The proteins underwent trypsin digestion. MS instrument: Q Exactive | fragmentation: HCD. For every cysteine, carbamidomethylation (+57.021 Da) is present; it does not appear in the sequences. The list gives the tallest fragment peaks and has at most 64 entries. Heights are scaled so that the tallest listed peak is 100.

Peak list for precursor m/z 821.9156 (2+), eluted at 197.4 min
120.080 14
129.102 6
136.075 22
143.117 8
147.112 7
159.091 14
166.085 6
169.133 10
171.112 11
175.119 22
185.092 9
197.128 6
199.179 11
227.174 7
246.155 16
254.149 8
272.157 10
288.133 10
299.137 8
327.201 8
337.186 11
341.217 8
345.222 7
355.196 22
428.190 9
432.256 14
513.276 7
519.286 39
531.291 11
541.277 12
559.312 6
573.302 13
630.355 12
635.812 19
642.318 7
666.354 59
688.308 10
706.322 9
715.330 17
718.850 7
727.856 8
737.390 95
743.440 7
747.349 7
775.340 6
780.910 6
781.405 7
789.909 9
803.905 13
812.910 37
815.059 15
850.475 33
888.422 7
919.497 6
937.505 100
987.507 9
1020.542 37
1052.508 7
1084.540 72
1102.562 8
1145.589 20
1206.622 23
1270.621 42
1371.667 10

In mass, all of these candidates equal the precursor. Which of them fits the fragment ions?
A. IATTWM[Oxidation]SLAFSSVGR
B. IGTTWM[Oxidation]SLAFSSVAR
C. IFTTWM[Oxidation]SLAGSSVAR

B; IGTTWM[Oxidation]SLAFSSVAR. b and y ions matched in the spectrum: 2 for A, 16 for B and 5 for C.

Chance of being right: 0.99
Interpreted peaks:
175.119 → y1
246.155 → y2
345.222 → y3
432.256 → y4
519.286 → y5
666.354 → y6
737.390 → y7
850.475 → y8
937.505 → y9
1084.540 → y10
1270.621 → y11
635.812 → y11^2
1371.667 → y12
171.112 → b2
272.157 → b3
706.322 → b6
919.497 → y9-H2O
1020.542 → y10-CH4SO
1206.622 → y11-CH4SO
727.856 → y13-H2O^2
254.149 → b3-H2O
355.196 → b4-H2O
541.277 → b5-H2O
642.318 → b6-CH4SO
688.308 → b6-H2O
775.340 → b7-H2O
888.422 → b8-H2O
143.117 → a2
789.909 → p-CH4SO^2
812.910 → p-H2O^2
288.133 → int TW
120.080 → imm F
159.091 → imm W